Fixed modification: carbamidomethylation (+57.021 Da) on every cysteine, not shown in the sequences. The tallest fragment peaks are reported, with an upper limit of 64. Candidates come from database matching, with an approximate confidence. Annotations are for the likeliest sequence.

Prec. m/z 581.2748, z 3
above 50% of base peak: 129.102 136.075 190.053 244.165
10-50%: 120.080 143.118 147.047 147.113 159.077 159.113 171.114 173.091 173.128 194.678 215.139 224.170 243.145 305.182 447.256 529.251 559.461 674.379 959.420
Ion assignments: y1 +K 147.11 | y3 +SA 305.18 | y5 +AA 447.26 | y7 +NI 674.38 | b1 +[+42.0106]-M[+15.9949] 190.05 | y1-H2O 129.10
Call: [+42.0106]-M[+15.9949]QSM[+15.9949]KETASNIAASAK (fairly confident)
Mods: acetylation on the N-terminus, oxidation on M1 and oxidation on M4 | Mass error: +0.2 ppm | From protein: Late embryogenesis abundant protein 46 (LEA46, Q9FG31) | Residues: 1-16 | Neutral mass: 1740.803 Da

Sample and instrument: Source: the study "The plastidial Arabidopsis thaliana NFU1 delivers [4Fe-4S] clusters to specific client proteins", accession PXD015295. This sample is of Arabidopsis thaliana origin. Sample details: material: seedlings; time: 14 days; extract: anti-GFP co-immunoprecipitate. The digesting enzyme was trypsin. The data come from Q Exactive. Where isotope peaks gave a fragment's charge, it was converted to its singly charged m/z.